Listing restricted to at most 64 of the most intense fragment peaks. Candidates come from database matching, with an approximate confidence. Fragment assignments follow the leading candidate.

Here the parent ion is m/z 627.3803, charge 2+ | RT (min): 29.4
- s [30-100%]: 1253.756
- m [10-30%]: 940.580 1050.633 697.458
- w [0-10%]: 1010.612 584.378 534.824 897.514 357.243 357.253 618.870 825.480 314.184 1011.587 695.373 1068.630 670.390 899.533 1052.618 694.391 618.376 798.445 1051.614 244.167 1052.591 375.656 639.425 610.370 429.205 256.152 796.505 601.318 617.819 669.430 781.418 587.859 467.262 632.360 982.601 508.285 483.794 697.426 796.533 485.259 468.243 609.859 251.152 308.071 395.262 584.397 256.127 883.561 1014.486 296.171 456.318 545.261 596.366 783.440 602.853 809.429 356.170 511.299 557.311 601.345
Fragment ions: 244.167 = y2; 296.171 = b3-H2O; 314.184 = b3; 357.253 = y3; 456.318 = y4; 534.824 = y10^2+; 557.311 = b6; 584.378 = y5; 618.376 = prec-H2O^2+; 618.870 = prec-NH3^2+; 670.390 = b7; 697.458 = y6; 781.418 = b8-NH3; 796.533 = y7; 798.445 = b8; 883.561 = y8; 897.514 = b9; 940.580 = y9; 982.601 = a10; 1010.612 = b10; 1050.633 = y10-H2O; 1051.614 = y10-NH3; 1052.618 = y10-NH3 M+1; 1068.630 = y10; 1253.756 = prec
First choice: GKQGSVLQVLPK
Posterior probability: 99%
Mods: none; Calculated mass: 1252.7503 Da; Bonds covered: 9 of 11; Organism: Caulobacter vibrioides

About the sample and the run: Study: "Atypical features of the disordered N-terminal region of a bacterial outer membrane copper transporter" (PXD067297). Sample species: Caulobacter vibrioides NA1000. Experimental condition: strain: NA1000; medium: PYE. The proteins were cleaved with trypsin. Mass spectrometer used: timsTOF Pro.